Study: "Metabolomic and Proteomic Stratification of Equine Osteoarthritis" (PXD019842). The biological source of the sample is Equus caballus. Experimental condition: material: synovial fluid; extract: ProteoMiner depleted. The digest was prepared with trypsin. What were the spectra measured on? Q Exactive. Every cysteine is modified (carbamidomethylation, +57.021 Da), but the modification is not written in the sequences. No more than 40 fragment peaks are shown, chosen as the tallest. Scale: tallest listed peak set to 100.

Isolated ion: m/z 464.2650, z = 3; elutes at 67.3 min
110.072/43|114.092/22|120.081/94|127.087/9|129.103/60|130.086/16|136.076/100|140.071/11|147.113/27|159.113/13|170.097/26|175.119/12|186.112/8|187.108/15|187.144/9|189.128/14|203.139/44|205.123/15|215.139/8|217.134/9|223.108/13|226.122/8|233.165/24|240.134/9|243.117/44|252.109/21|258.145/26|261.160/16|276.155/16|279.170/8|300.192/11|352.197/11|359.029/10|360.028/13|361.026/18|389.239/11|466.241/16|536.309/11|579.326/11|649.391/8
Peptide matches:
#1 TIHNLYLFIEK (0.99)
Modified residues: none; Formula: C67H103N15O17; Error: +5.4 ppm; Matched intensity: 61%; Bond coverage: 9 of 10; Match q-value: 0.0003; Source protein: Apolipoprotein B (APOB, A0A3Q2HRX3); Residues: 2219-2229
Matched peaks: 147.113 (y1); 276.155 (y2); 389.239 (y3); 536.309 (y4); 649.391 (y5); 215.139 (b2); 352.197 (b3); 466.241 (b4); 579.326 (b5); 129.103 (y1-H2O); 130.086 (y1-NH3); 258.145 (y2-H2O); 187.144 (a2); 233.165 (LF-CO internal); 252.109 (HN internal); 261.160 (LF internal); 110.072 (immonium H); 120.081 (immonium F); 136.076 (immonium Y)